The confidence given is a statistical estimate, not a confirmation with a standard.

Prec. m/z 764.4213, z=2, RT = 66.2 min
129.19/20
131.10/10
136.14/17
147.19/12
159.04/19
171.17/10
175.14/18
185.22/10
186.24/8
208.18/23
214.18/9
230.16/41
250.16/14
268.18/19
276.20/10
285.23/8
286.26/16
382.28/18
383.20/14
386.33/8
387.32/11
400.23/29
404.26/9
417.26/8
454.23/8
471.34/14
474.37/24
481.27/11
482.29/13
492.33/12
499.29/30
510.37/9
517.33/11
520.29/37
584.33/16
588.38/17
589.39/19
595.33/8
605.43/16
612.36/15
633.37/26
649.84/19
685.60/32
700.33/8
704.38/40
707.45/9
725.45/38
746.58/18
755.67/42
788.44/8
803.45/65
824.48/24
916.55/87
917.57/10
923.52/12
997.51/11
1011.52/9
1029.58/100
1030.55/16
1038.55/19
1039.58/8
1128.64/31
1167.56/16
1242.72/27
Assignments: 1029.58 is y(9) | 916.55 is y(8) | 803.45 is y(7) | 755.67 is precursor-18^2+ | 704.38 is y(6) | 725.45 is b(6) | 1128.64 is y(10) | 499.29 is b(4) | 400.23 is b(3) | 1242.72 is y(11) | 824.48 is b(7) | 474.37 is y(4) | 589.39 is y(5) | 268.18 is b(2)-18 | 175.14 is y(1) | 382.28 is b(3)-18 | 286.26 is b(2) | 1030.55 is y(9) iso1 | 584.33 is a(5) | 612.36 is b(5) | 471.34 is a(4) | 482.29 is b(4)-17 | 387.32 is y(3) | 481.27 is b(4)-18 | 917.57 is y(8) iso1 | 707.45 is b(6)-18 | 595.33 is b(5)-17
Leading candidate: (+42.01)-DKNVLLVDDSIVR
Match confidence: good
Elemental formula: C66H114N18O23; Mass error: -1.6 ppm; Intensity explained: 58%; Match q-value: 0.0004; Precursor neutral mass: 1526.828 Da; Residues whose order the peaks leave open: D1-K2, I11-V12

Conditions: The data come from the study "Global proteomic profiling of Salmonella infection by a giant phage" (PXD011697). Sample details: organism: Salmonella enterica serovar Typhimurium; material: cells; medium: M9CA medium with glucose. The peptides result from digestion with trypsin. Acquired on Orbitrap Fusion Lumos. Fragment m/z values are accurate only to about 0.5.